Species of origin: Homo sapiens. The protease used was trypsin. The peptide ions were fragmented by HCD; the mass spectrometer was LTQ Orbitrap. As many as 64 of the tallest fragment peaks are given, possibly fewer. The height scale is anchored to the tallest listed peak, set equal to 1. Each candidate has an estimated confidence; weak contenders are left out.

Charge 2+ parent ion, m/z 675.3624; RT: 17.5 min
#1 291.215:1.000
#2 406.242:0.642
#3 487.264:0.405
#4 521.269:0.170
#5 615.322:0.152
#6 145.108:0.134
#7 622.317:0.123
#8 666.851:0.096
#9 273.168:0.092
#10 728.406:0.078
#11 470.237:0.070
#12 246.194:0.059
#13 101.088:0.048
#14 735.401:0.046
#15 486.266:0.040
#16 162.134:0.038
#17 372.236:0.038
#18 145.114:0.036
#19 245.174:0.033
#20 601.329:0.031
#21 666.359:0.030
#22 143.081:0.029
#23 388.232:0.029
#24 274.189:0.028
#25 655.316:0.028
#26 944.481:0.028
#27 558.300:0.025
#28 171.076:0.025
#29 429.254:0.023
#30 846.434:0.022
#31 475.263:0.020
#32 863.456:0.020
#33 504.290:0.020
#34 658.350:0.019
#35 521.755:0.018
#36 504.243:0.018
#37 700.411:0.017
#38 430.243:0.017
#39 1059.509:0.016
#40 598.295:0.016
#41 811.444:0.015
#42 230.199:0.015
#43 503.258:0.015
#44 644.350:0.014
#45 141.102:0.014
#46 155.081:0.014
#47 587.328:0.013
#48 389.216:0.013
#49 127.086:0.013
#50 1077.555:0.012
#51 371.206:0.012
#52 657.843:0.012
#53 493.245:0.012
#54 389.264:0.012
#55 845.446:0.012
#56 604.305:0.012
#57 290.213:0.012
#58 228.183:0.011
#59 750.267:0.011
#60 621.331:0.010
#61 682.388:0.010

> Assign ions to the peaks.
291.215 = y1, 406.242 = y2, 487.264 = b3, 521.269 = y3, 615.322 = b4, 145.108 = intact tag, 622.317 = y4, 666.851 = precursor-NH3++, 273.168 = b1, 728.406 = b5, 470.237 = b3-NH3, 735.401 = y5, 372.236 = b2, 245.174 = a1, 666.359 = precursor-H2O++, 388.232 = y2-H2O, 274.189 = y1-NH3, 944.481 = b7, 846.434 = y6-NH3, 863.456 = y6, 504.243 = y3-NH3, 700.411 = a5, 1059.509 = b8, 598.295 = b4-NH3, 811.444 = b6-H2O, 503.258 = y3-H2O, 587.328 = a4, 389.216 = y2-NH3, 1077.555 = y8, 845.446 = y6-H2O, 604.305 = y4-H2O

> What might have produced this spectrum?
[iTRAQ4plex]-QVDQLTN[Deamidated]DK[iTRAQ4plex]
Confidence: 0.99